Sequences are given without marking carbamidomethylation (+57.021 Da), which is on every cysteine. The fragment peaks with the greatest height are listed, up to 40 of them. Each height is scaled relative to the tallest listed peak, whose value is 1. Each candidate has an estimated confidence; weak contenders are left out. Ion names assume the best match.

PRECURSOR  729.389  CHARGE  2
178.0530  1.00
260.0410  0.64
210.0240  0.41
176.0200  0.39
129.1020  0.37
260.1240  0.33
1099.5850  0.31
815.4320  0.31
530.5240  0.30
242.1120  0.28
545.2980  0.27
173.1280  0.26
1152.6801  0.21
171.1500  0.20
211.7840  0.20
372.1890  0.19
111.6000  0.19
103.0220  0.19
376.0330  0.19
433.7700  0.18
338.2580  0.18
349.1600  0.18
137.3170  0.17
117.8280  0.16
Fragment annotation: 545.2980 [y5], 815.4320 [y8], 1099.5850 [y11], 260.1240 [b3], 129.1020 [y1-H2O], 372.1890 [y3-NH3], 242.1120 [b3-H2O]
Match: SATVGQVGNVGVNQK
Estimated probability: 0.90
Close rivals: none close
Theoretical neutral mass: 1456.7634 Da
Matched intensity: 29%
Bonds covered: 4 of 14
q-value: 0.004
Observed mass: 1456.763 Da
Specificity: one end was not made by the enzyme
Order not fixed by the main ion series: S1-T3, G5-V7, G8-V10, G11-K15

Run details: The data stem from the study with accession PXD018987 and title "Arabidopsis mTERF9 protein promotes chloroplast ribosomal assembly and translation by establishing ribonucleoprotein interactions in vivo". Organism of origin: Arabidopsis thaliana. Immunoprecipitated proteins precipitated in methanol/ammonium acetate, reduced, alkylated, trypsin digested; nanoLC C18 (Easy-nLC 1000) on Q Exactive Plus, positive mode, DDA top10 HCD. Proteins were digested with trypsin.